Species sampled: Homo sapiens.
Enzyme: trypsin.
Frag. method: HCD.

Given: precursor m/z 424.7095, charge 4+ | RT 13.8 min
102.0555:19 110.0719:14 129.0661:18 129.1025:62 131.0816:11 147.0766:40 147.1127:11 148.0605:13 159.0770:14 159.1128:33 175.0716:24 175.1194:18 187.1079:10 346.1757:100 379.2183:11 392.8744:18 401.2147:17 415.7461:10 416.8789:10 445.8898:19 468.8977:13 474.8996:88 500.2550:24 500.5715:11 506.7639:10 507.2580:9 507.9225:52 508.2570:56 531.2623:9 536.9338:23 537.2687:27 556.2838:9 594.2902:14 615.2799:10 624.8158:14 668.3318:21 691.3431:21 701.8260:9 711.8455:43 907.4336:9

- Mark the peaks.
  110.0719 immonium H
147.0766 a2
159.1128 internal-SV-CO
175.0716 b2
175.1194 y1
187.1079 internal-SV
416.8789 y12+++
445.8898 y13+++
474.8996 y14+++
500.2550 y6
507.9225 y15+++
508.2570 y15+++ isotope
536.9338 y16+++
537.2687 y16+++ isotope
556.2838 y11++
615.2799 y7
624.8158 y12++
668.3318 y13++
711.8455 y14++

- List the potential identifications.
  1. SSVSSHRPKDDGGGGPR, probability 99%

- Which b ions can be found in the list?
  b2.

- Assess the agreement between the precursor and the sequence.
  Referenced to the computed m/z of 424.7094, the error is +0.3 ppm.